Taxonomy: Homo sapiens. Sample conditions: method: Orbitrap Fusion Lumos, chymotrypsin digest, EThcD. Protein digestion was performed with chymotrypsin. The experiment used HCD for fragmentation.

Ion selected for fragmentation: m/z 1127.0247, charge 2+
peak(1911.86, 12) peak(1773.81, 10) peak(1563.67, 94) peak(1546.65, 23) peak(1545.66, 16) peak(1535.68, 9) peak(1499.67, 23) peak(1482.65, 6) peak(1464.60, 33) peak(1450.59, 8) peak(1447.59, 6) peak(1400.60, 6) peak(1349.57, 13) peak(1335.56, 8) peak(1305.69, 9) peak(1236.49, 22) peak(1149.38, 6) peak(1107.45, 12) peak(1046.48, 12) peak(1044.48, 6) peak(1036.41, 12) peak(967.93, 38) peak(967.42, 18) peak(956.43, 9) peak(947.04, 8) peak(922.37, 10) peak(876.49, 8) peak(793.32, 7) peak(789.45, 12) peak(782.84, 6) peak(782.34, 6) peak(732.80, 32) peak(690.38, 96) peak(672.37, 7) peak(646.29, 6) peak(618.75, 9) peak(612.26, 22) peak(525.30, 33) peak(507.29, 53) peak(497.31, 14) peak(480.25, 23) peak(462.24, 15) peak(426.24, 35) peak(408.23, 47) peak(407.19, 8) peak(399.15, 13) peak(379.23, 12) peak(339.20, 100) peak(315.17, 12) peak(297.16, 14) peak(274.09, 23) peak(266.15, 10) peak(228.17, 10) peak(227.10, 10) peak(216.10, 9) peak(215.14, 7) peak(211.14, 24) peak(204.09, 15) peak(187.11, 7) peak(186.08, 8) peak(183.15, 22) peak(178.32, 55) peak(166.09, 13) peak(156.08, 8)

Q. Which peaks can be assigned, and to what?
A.
y1	166.09
y4	480.25
y6	690.38
y7	789.45
b5	646.29
b6	793.32
b7	922.37
b8	1036.41
b9	1107.45
b10	1236.49
b10^2	618.75
b11	1349.57
b12	1464.60
b12^2	732.80
b13	1563.67
b13^2	782.34
b15	1773.81
y4-18	462.24
y6-18	672.37
b12-64	1400.60
b12-17	1447.59
b13-64	1499.67
b13-18	1545.66
b13-17	1546.65
a13	1535.68
internal QSV-18	297.16
internal QSV	315.17
internal PIQ	339.20
internal PIQS	426.24
internal PIQSV	525.30
b13^2 iso1	782.84

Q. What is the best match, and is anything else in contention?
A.
- IDC(+57.02)EKM(+15.99)ENAELDVPIQSVF (confident, 99%)

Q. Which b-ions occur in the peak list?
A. b5, b6, b7, b8, b9, b10, b11, b12, b13 and b15.

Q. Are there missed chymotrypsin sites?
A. 1 altogether: after L11.